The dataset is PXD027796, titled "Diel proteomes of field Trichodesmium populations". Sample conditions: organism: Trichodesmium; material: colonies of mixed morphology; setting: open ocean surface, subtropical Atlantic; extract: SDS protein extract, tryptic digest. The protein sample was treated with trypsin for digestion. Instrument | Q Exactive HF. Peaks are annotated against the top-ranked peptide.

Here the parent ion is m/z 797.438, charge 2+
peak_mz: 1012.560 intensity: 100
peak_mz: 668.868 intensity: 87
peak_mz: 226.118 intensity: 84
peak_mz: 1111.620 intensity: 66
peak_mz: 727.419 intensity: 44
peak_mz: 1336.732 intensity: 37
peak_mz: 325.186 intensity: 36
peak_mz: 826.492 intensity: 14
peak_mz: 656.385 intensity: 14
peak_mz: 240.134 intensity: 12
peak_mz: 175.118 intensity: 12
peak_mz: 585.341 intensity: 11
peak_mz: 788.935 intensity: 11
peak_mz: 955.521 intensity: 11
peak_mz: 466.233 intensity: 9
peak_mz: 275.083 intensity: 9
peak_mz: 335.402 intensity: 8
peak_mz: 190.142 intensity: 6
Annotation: 175.118 -> y1 +R; 585.341 -> y6; 656.385 -> y7 +A; 727.419 -> y8 +A; 826.492 -> y9 +V; 955.521 -> y10 +E; 1012.560 -> y11 +G; 1111.620 -> y12 +V; 1336.732 -> y14 +PQ; 668.868 -> y14^2+; 240.134 -> b2-H2O; 466.233 -> b4-NH3; 788.935 -> precursor-NH3^2+; 226.118 -> int. PQ; 325.186 -> int. PQV
What it could be:
1) EKPQVGEVAAAGPGKR	99%
Modified residues: none
Monoisotopic mass: 1592.8635 Da
Share of listed intensity explained: 96%
Cleavages seen: 9 of 15
Order not fixed by the main ion series: E1-K2, P3-Q4, A11-K15